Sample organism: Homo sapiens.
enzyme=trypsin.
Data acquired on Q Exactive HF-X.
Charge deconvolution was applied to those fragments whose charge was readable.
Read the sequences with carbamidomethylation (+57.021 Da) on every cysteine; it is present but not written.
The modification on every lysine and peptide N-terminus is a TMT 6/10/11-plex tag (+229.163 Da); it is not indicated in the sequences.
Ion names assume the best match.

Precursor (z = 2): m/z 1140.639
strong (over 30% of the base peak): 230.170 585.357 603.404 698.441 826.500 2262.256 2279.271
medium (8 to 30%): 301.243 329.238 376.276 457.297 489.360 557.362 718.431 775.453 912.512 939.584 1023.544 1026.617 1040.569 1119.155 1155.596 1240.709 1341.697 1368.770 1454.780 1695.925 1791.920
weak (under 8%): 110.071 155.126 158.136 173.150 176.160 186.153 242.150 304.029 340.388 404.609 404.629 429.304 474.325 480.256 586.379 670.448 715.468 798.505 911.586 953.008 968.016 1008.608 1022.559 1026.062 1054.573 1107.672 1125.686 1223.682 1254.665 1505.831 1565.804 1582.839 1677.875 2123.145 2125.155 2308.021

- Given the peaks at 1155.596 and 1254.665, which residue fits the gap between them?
  The difference is 99.069, which corresponds to valine (V), residue mass 99.068.

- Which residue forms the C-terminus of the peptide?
  Lysine (K)

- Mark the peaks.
  376.276 y1 +K
489.360 y2 +L
603.404 y3 +N
718.431 y4 +D
775.453 y5 +G
912.512 y6 +H
1040.569 y7 +Q
1155.596 y8 +D
1254.665 y9 +V
1341.697 y10 +S
1454.780 y11 +I
1582.839 y12 +Q
1695.925 y13 +L
329.238 b1 +V
457.297 b2 +Q
585.357 b3 +Q
698.441 b4 +L
826.500 b5 +Q
939.584 b6 +I
1026.617 b7 +S
1125.686 b8 +V
1240.709 b9 +D
1368.770 b10 +Q
1505.831 b11 +H
1677.875 b13 +GD
1791.920 b14 +N
953.008 b15++ +L
586.379 y3-NH3
1022.559 y7-H2O
1023.544 y7-NH3
1565.804 y12-NH3
968.016 y15-NH3++
1008.608 b7-H2O
1107.672 b8-H2O
1223.682 b9-NH3
301.243 a1
429.304 a2
557.362 a3
670.448 a4
798.505 a5
911.586 a6
242.150 QL internal
110.071 H immonium
230.170 intact tag

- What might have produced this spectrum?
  {"VQQLQISVDQHGDNLK": "99%"}

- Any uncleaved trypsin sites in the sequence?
  No.

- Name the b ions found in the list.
  b1, b2, b3, b4, b5, b6, b7, b8, b9, b10, b11, b13, b14 and b15.